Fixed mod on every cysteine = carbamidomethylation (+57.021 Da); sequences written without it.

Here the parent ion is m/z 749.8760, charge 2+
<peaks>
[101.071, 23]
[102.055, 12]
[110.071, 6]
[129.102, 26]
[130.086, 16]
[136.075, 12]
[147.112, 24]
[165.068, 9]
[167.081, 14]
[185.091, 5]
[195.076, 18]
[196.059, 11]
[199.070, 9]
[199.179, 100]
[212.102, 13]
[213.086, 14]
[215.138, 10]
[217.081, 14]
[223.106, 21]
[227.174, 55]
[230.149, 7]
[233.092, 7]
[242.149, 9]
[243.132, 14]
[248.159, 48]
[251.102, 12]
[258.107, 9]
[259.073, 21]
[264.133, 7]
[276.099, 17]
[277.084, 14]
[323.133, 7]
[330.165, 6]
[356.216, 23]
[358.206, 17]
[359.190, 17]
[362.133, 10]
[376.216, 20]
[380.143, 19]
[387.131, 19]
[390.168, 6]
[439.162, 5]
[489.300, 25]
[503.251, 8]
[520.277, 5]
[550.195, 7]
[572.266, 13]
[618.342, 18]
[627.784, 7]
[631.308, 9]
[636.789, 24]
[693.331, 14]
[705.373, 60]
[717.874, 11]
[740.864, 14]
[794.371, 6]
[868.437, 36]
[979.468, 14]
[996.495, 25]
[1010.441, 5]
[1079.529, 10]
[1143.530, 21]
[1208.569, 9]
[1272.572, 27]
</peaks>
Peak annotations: y(1)+ +K 147.11 | y(2)+ +T 248.16 | y(3)+ +Q 376.22 | y(4)+ +L 489.30 | y(5)+ +E 618.34 | y(6)+ +S 705.37 | y(7)+ +Y 868.44 | y(8)+ +Q 996.50 | y(9)+ +M(+15.99) 1143.53 | y(9)++ 572.27 | y(10)+ +E 1272.57 | y(10)++ 636.79 | y(11)++ +L 693.33 | b(2)+ +LL 227.17 | b(3)+ +E 356.22 | b(4)+ +M(+15.99) 503.25 | b(5)+ +Q 631.31 | b(6)+ +Y 794.37 | b(8)+ +SE 1010.44 | y(1)-H2O+ 129.10 | y(1)-NH3+ 130.09 | y(2)-H2O+ 230.15 | y(3)-H2O+ 358.21 | y(3)-NH3+ 359.19 | y(8)-NH3+ 979.47 | y(9)-CH4SO+ 1079.53 | y(10)-CH4SO+ 1208.57 | y(10)-H2O++ 627.78 | a(2)+ 199.18 | precursor-CH4SO++ 717.87 | precursor-H2O++ 740.86 | int SE-H2O 199.07 | int LE-CO 215.14 | int SE 217.08 | int YS-CO 223.11 | int YS-H2O 233.09 | int LQ 242.15 | int LE 243.13 | int YS 251.10 | int EM(+15.99)-H2O 259.07 | int M(+15.99)Q 276.10 | int EM(+15.99) 277.08 | int SEL 330.17 | int YSE-H2O 362.13 | int YSE 380.14 | int LEM(+15.99) 390.17 | int M(+15.99)QY 439.16 | immonium Q 101.07 | immonium E 102.06 | immonium Y 136.08
First choice: LLEM(+15.99)QYSELQTK (confident, 99%)
Mods: oxidation on M4
Elemental formula: C65H107N15O23S
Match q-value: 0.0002
Organism: Brugia malayi
Precursor neutral mass: 1497.737 Da

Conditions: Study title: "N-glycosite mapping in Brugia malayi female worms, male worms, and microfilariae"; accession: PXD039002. Species sampled: Brugia malayi. Sample details: material: whole worms; time: adult male; treatment: PNGase F deglycosylation in 18O water; extract: total tryptic peptides (no enrichment). The enzyme used for digestion was trypsin. The spectra were recorded on Q Exactive.